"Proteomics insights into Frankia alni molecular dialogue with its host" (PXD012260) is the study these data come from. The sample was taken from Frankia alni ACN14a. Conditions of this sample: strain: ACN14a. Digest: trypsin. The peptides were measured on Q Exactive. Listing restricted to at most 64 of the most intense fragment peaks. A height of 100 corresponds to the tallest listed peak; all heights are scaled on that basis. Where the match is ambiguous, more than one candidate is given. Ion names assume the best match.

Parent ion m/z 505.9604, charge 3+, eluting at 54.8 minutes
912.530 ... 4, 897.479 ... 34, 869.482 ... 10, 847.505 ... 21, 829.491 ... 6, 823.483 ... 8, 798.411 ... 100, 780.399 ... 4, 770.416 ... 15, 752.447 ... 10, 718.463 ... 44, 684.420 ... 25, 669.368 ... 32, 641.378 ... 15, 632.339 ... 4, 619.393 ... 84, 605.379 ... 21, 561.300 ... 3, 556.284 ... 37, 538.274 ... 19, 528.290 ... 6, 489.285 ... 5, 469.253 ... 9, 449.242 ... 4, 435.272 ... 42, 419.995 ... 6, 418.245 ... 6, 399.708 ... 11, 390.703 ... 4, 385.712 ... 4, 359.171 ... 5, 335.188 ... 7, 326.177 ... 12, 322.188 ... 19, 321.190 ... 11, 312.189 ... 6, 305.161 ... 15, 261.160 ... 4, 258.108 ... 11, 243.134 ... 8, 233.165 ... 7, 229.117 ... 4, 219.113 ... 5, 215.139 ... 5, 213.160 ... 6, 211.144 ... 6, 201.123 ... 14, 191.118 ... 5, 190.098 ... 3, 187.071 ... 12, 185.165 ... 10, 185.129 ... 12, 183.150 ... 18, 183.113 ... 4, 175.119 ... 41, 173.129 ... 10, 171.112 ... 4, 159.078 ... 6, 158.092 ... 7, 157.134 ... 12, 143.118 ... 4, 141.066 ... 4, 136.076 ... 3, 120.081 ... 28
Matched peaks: immonium F = 120.081 | int AS-H2O = 141.066 | int LA-CO = 157.134 | y1-NH3 = 158.092 | int AS = 159.078 | int SL-CO = 173.129 | y1 = 175.119 | int SL-H2O = 183.113 | int LA = 185.129 | int VL-CO = 185.165 | int SL = 201.123 | int VL = 213.160 | int LE-CO = 215.139 | int EV = 229.117 | int LF-CO = 233.165 | int LE = 243.134 | int LF = 261.160 | y2-NH3 = 305.161 | y2 = 322.188 | b7++ = 335.188 | b8-H2O++ = 390.703 | b8++ = 399.708 | y3-NH3 = 418.245 | y3 = 435.272 | b9++ = 449.242 | b5 = 469.253 | y4-NH3 = 489.285 | a6 = 528.290 | b6-H2O = 538.274 | b6 = 556.284 | y5 = 619.393 | a7 = 641.378 | b7 = 669.368 | y6 = 718.463 | a8 = 770.416 | b8-H2O = 780.399 | b8 = 798.411 | y7-H2O = 829.491 | y7 = 847.505 | a9 = 869.482 | b9 = 897.479
Possible peptides:
* SRGPASLEVLALFR (prob. 99%)
Modified residues: none
Chemical formula: C68H114N20O19
Calculated monoisotopic mass: 1514.8569 Da
Mass error: +1.6 ppm
Explained intensity: 79%
Backbone bonds with an ion: 8 of 13
From protein: tRNA(Ile)-lysidine synthase (hpt, Q0RBH6)
Location: 563-576
Order not shown by the fragments: S1-A5, L10-A11